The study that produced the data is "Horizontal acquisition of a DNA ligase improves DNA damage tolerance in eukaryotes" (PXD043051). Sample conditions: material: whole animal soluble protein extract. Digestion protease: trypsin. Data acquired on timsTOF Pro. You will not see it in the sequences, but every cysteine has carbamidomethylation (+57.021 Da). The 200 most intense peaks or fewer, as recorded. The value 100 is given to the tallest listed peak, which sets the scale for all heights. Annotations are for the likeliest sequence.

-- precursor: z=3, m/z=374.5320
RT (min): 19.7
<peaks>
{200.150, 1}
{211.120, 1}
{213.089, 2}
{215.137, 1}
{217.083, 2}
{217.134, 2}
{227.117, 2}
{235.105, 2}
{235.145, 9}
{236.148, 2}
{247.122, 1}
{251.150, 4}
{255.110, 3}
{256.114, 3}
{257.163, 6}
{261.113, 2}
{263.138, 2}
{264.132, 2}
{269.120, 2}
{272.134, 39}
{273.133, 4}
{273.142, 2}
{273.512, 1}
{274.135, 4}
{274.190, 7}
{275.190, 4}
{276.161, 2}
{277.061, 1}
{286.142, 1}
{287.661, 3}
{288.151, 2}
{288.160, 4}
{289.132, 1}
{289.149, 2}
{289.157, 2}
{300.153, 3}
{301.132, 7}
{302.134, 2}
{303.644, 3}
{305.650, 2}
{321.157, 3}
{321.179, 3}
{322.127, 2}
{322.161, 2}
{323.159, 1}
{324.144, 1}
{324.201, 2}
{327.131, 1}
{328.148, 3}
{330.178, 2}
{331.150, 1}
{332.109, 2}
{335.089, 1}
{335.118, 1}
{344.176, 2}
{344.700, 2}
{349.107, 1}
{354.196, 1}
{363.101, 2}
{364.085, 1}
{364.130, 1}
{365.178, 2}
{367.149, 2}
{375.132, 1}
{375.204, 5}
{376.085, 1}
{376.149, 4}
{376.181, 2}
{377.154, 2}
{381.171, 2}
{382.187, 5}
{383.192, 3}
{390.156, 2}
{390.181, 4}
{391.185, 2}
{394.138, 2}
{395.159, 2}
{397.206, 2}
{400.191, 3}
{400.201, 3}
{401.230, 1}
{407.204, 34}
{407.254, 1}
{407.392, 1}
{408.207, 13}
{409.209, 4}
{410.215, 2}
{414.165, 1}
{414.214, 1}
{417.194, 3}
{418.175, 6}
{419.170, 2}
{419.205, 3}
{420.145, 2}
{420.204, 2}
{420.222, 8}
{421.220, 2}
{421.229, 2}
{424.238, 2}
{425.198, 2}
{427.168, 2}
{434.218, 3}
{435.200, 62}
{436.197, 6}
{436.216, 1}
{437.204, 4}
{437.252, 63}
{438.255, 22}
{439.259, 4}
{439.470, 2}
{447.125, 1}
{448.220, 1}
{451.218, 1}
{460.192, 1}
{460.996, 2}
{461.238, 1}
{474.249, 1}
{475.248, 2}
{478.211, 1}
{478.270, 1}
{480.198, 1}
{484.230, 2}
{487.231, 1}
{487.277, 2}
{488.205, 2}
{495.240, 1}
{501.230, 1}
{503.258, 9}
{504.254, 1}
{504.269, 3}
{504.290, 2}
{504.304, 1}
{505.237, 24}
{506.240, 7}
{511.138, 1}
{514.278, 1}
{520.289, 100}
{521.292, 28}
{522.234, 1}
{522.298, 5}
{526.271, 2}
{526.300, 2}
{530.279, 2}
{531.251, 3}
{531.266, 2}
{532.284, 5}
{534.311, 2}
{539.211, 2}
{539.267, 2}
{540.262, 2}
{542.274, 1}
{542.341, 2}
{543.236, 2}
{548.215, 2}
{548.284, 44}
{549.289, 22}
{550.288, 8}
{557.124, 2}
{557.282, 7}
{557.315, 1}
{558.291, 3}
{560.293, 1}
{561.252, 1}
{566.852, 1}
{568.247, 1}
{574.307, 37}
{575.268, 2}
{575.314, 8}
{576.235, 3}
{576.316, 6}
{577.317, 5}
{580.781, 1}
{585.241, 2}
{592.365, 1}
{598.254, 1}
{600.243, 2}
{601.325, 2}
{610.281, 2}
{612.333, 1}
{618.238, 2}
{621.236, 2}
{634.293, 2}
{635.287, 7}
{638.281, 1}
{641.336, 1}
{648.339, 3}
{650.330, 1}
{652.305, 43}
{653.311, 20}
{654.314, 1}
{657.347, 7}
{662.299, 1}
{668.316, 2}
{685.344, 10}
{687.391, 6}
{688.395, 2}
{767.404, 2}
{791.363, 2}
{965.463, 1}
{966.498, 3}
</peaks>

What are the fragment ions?
y2 +VR: 274.190
y3 +Y: 437.252
y4 +H: 574.307
y4^2+: 287.661
y5 +L: 687.391
b2 +RD: 272.134
b3 +Y: 435.200
b4 +L: 548.284
b5 +H: 685.344
b7^2+ +YV: 474.249
y2-17: 257.163
y3-17: 420.222
y4-17: 557.282
b2-17: 255.110
b3-18: 417.194
b3-17: 418.175
b4-18: 530.279
b4-17: 531.251
b5-17: 668.316
a3: 407.204
a4: 520.289
a5: 657.347
YV-28 internal: 235.145
LH internal: 251.150
YV internal: 263.138
HY-28 internal: 273.133
HY internal: 301.132
HYV internal: 400.201
YLH internal: 414.214
YV-28 internal isotope: 236.148
HY internal isotope: 302.134
a3 isotope: 408.207
a3 2nd isotope: 409.209
a3 3rd isotope: 410.215
y3-17 isotope: 421.229
y3 isotope: 438.255
y3 2nd isotope: 439.259
a4 isotope: 521.292
a4 2nd isotope: 522.298
b4 isotope: 549.289
b4 2nd isotope: 550.288
y4-17 isotope: 558.291
y4 isotope: 575.314
y5 isotope: 688.395

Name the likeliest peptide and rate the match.
1. RDYLHYVR	0.99

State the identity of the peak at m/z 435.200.
m/z 435.200: b3, the first 3 residues (RDY), charge 1+.

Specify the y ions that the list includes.
y2, y3, y4 and y5.

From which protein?
Small ribosomal subunit protein uS17 (EDS130_LOCUS11834, A0A814CC65, Adineta ricciae), residues 115 to 122 (not unique: other genes encoding it, 6).

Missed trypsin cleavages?
1, on the C-terminal side of R1.